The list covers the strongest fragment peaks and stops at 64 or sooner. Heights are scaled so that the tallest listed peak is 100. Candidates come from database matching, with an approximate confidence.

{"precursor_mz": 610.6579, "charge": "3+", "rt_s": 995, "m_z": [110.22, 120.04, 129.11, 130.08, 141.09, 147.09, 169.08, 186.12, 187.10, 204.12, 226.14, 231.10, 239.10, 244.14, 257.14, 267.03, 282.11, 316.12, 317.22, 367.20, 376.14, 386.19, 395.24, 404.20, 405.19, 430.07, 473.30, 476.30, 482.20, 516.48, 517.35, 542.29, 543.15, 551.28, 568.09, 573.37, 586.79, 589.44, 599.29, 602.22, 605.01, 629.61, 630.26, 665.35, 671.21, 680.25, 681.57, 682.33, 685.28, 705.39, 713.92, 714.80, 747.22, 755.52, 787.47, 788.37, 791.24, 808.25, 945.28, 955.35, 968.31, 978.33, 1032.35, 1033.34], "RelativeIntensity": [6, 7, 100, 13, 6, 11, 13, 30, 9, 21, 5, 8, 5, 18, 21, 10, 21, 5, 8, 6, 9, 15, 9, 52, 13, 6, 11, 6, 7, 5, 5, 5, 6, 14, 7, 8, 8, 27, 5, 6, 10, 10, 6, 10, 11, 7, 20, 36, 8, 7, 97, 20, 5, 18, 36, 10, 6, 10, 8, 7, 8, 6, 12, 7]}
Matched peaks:
713.92 y13++
404.20 b4
787.47 y14++
186.12 y2-H2O
204.12 y2
257.14 b3
386.19 b4-H2O
551.28 y5
405.19 b4 M+1
1032.35 y9
473.30 y8++ or a5
147.09 y1
665.35 y12++
808.25 y7
605.01 parent-H2O+++
945.28 y8
685.28 b7
573.37 y10++
317.22 y3
1033.34 y9 M+1
680.25 y6
120.04 immonium F
630.26 y11++
239.10 b3-H2O
Matches: {"AGKFPALLSHQESM[Oxidation]IGK": 0.99}
Chemical formula: C81H132N22O24S
Cleavages seen: 13 of 16
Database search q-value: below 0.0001
Source protein: Large ribosomal subunit protein uL1 (RpL10Ab, Q9VTP4)
Protein positions: 131-147
Organism: Drosophila melanogaster
Residues the ladder does not order: A1-K3, S13-M14

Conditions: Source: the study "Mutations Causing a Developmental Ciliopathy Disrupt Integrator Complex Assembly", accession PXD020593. Species listed for the study: Drosophila melanogaster and Homo sapiens. Proteolytic enzyme: trypsin. MS instrument: Orbitrap Fusion. The fragment scans are low resolution (about ±0.5 m/z).